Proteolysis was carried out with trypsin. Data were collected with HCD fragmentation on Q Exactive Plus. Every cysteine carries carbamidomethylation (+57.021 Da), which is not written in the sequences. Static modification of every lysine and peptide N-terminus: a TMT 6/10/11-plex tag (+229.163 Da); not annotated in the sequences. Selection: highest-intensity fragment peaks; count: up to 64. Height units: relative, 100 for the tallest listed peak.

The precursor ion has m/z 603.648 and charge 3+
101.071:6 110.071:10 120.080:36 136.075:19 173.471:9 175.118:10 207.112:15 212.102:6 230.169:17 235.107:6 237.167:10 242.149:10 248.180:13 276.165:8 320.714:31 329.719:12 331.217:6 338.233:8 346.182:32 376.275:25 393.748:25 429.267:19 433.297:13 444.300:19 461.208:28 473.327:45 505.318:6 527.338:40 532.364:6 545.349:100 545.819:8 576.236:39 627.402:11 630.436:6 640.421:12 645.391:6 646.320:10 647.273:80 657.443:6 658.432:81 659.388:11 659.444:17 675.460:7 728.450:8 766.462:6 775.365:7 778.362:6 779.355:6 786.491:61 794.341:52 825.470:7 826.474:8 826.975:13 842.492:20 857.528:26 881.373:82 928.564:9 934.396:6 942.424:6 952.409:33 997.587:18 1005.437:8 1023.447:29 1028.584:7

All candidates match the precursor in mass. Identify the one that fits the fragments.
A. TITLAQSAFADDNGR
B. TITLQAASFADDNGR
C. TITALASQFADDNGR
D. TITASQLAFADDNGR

Candidate B.

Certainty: 0.99
Matched peaks:
ion	m/z
y1	175.118
y3	346.182
y4	461.208
y5	576.236
y6	647.273
y7	794.341
y8	881.373
y9	952.409
y10	1023.447
b1	331.217
b2	444.300
b3	545.349
b4	658.432
b5	786.491
b6	857.528
b7	928.564
y9-H2O	934.396
y10-H2O	1005.437
b3-H2O	527.338
b4-H2O	640.421
b8-H2O	997.587
a4	630.436
SF-CO internal	207.112
SF internal	235.107
LQ internal	242.149
imm. Q	101.071
imm. F	120.080
whole tag	230.169